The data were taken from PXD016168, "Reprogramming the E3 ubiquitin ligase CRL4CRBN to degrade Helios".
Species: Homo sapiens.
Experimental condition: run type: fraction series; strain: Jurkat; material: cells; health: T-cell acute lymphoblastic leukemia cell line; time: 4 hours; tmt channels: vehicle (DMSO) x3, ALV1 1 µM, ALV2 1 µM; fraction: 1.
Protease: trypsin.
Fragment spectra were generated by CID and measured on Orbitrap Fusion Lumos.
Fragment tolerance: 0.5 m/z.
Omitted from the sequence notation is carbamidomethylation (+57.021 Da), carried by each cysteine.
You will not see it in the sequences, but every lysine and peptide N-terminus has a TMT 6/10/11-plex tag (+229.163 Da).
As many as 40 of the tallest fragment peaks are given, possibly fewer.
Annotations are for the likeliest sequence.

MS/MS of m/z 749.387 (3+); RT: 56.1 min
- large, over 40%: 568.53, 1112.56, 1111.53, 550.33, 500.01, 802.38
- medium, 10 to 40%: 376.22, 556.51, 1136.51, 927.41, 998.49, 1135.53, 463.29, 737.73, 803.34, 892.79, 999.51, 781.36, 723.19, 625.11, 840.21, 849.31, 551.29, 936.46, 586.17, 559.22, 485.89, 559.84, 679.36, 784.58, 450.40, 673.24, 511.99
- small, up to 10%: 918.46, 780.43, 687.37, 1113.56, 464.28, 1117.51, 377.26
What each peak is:
376.22 y1 +K
463.29 y2 +S
550.33 y3 +S
679.36 y4 +E
780.43 y5 +T
1135.53 y8 +PEE
568.53 y8++
625.11 y9++ +L
723.19 y11++ +PV
802.38 b5
450.40 b6++ +P
998.49 b7 +V
1111.53 b8 +L
556.51 b8++
784.58 b12++
849.31 b13++ +E
892.79 b14++ +S
1117.51 y8-H2O
559.22 y8-H2O++
377.26 y1 isotope
464.28 y2 isotope
551.29 y3 isotope
803.34 b5 isotope
Candidates:
1. EGEEQPVLPEETESSK (99%)
Formula: C90[13C]8H158N20[15N]2O37
Calculated monoisotopic mass: 2245.1367 Da
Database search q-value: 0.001
Protein match: E3 ubiquitin-protein ligase UBR5 (UBR5, O95071)
Organism: Homo sapiens
Measured neutral mass: 2245.139 Da
Order not shown by the fragments: E1-Q5, P9-E11